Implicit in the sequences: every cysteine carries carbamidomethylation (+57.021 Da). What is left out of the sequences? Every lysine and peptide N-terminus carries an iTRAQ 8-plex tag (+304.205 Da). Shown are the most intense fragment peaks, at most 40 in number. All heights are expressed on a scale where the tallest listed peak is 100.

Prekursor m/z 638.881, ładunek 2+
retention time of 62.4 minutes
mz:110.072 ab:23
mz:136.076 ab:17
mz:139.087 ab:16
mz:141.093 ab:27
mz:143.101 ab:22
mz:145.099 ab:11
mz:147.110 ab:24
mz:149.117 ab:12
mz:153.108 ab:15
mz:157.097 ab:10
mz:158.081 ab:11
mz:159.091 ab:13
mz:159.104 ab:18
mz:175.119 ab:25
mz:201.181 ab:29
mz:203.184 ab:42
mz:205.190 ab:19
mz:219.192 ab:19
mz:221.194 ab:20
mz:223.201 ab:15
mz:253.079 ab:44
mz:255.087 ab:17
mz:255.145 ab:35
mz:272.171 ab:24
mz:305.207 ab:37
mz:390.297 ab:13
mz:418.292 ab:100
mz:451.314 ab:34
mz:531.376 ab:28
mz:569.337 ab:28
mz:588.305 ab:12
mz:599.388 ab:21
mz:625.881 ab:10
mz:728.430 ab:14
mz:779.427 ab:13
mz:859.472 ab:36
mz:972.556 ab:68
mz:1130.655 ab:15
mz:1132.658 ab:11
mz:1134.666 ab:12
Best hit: LMETLLPR (very strong)
Share of listed intensity explained: 28%; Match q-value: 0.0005; Termini: one end was not made by the enzyme; Residues the ladder does not order: none
Ion assignments: 175.119: y1, 272.171: y2, 599.388: y5, 728.430: y6, 859.472: y7, 418.292: b1, 779.427: b4, 255.145: y2-NH3

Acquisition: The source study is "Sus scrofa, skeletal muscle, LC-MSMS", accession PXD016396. Taxonomy: Sus scrofa domesticus. The sample: run type: fraction series; strain: Duroc x Landrace x Large White crossbred; material: longissimus dorsi skeletal muscle; multiplexed diets: control (1.31% lysine), lysine deficiency (0.83% lysine), lysine rescue, pooled reference; fraction: 12. Peptides were produced with trypsin as the protease. The instrument in this experiment was Orbitrap Fusion; ions were fragmented by HCD.